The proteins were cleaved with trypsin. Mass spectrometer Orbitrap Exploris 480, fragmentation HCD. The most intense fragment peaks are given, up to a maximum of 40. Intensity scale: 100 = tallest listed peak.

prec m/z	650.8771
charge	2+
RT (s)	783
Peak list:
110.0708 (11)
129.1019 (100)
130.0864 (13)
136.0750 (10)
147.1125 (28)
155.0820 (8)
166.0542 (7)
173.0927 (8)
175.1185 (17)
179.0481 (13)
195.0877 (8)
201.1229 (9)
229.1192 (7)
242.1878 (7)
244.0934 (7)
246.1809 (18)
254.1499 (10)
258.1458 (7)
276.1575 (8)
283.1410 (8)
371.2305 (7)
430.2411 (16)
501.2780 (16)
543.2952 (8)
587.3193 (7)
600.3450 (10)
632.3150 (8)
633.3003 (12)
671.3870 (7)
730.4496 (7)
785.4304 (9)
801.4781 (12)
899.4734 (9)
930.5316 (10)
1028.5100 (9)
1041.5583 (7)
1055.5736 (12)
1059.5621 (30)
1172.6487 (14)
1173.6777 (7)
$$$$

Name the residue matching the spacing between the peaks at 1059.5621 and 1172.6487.
gap=113.0866; residue=leucine or isoleucine (L/I); residue mass=113.0841

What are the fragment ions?
ion	m/z
y1	147.1125
y2	246.1809
y7	730.4496
y8	801.4781
y9	930.5316
y10	1059.5621
y11	1172.6487
b2	242.1878
b3	371.2305
b10	1055.5736
y1-H2O	129.1019
y1-NH3	130.0864
y10-H2O	1041.5583

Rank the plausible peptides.
KLEEAGAKVEVK (0.99)

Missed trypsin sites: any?
missed=2; after K1 and K8.